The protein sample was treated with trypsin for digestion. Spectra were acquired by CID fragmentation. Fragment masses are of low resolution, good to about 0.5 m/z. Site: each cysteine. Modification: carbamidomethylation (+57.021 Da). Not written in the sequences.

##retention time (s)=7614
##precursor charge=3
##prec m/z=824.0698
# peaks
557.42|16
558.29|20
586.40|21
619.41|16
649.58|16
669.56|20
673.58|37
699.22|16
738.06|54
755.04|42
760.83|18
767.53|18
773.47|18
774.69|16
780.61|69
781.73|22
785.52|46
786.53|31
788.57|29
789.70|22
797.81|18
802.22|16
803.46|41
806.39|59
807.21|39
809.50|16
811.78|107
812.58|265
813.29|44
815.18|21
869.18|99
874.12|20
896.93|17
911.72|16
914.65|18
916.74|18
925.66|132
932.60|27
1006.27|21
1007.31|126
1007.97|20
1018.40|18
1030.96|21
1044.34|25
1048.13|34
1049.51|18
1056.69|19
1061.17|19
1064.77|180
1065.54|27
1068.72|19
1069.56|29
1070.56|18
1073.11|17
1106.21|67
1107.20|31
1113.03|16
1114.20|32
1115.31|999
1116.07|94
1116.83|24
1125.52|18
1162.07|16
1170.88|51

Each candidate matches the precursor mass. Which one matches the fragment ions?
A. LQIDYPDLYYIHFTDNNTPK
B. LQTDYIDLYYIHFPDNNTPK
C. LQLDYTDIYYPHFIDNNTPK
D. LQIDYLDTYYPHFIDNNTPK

Option: B; peptide: LQTDYIDLYYIHFPDNNTPK. Matched b and y ions per candidate: 8 for A, 15 for B, 9 for C and 7 for D.

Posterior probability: 99%
Matched peaks:
- y(18)^2, 1115.31
- y(17)^2, 1064.77
- y(15)^2, 925.66
- y(16)^2, 1007.31
- y(13)^2, 811.78
- y(14)^2, 869.18
- y(7), 785.52
- y(12)^2, 755.04
- y(11)^2, 673.58
- b(18)^2, 1114.20
- y(7) M+1, 786.53
- y(9), 1069.56
- y(8), 932.60
- y(9) M+1, 1070.56